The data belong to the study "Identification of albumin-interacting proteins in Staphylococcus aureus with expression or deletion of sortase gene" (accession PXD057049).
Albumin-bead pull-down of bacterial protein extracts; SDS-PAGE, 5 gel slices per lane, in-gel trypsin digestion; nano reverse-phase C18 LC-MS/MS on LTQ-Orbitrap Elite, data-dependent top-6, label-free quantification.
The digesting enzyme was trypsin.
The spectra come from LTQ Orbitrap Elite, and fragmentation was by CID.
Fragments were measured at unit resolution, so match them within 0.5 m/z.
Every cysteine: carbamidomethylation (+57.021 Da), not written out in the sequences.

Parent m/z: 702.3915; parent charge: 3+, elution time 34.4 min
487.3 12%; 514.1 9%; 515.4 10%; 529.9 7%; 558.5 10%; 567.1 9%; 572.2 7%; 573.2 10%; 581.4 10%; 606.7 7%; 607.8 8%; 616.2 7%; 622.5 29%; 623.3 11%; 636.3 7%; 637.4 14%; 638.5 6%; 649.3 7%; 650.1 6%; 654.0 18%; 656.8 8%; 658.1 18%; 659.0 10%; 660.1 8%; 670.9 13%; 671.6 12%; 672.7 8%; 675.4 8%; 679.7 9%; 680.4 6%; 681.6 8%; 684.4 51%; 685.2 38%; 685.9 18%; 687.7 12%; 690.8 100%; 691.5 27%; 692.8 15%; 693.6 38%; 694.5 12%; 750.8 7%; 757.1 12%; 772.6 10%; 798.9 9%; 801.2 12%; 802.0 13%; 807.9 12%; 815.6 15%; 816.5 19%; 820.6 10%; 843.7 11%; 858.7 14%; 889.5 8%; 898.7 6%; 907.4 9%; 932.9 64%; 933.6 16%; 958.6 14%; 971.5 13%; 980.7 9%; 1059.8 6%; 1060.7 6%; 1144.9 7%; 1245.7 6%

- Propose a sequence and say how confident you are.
    QLSYNNIKDADATLALVKK, 99%

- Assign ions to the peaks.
  487.3 y4, 558.5 y5 +A, 671.6 y6 +L, 772.6 y7 +T, 843.7 y8 +A, 958.6 y9 +D, 515.4 y10^2 +A, 1144.9 y11 +D, 573.2 y11^2, 637.4 y12^2 +K, 693.6 y13^2 +I, 750.8 y14^2 +N, 807.9 y15^2 +N, 932.9 y17^2 +SY, 684.4 y13-H2O^2, 816.5 b7-NH3, 529.9 b9-H2O^2, 1245.7 b11-NH3, 801.2 b15-H2O^2

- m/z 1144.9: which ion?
  The ion y11 accounts for m/z 1144.9: the last 11 residues (DADATLALVKK), charge 1+.

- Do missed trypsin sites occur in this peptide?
  Uncut after K8 and K18; total 2.